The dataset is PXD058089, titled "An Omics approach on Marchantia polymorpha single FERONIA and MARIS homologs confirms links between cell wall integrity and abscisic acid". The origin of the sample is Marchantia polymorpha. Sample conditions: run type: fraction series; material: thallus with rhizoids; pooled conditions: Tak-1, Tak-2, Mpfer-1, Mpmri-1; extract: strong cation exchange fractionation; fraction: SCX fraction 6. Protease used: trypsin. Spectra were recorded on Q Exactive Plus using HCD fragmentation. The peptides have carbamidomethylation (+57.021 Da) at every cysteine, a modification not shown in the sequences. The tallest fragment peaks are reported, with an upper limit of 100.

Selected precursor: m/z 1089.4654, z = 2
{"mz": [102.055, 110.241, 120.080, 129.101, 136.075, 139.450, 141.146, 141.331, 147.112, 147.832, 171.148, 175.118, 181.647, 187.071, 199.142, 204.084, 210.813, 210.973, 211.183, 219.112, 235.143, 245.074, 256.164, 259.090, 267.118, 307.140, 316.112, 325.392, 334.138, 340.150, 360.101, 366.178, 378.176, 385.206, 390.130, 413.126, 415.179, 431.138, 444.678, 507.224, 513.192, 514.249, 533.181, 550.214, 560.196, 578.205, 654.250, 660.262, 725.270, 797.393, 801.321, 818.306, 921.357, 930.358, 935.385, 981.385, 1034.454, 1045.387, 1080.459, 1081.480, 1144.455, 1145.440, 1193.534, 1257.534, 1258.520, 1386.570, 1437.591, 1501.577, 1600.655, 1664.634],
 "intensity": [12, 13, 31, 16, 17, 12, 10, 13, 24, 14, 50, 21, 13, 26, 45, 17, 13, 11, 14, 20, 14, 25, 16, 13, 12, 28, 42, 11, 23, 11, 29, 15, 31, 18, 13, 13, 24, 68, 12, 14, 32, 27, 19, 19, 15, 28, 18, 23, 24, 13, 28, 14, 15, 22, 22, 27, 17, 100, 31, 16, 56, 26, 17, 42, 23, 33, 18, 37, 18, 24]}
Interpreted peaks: 102.055 is imm E | 120.080 is imm F | 129.101 is y1-H2O | 136.075 is imm Y | 147.112 is y1 | 171.148 is a2 | 187.071 is int. GE | 199.142 is b2 | 245.074 is int. DE | 256.164 is b3 | 259.090 is int. EE | 307.140 is y2 | 316.112 is int. GEE | 378.176 is y3 | 385.206 is b4 | 415.179 is int. VGEE | 507.224 is y4 | 514.249 is b5 | 654.250 is y5 | 801.321 is y6 | 930.358 is y7 | 981.385 is y16-H2O++ | 1034.454 is b9 | 1045.387 is y8 | 1080.459 is parent-H2O++ | 1144.455 is y9 | 1193.534 is y10-CH4SO | 1257.534 is y10 | 1386.570 is y11 | 1501.577 is y12
Peptide: VVGEEYDELVDEFM[Oxidation]EACK - 0.99
Molecular formula: C93H140N20O36S2
Explained intensity: 55%
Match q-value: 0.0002
Precursor neutral mass: 2176.916 Da
Residues the ladder does not order: none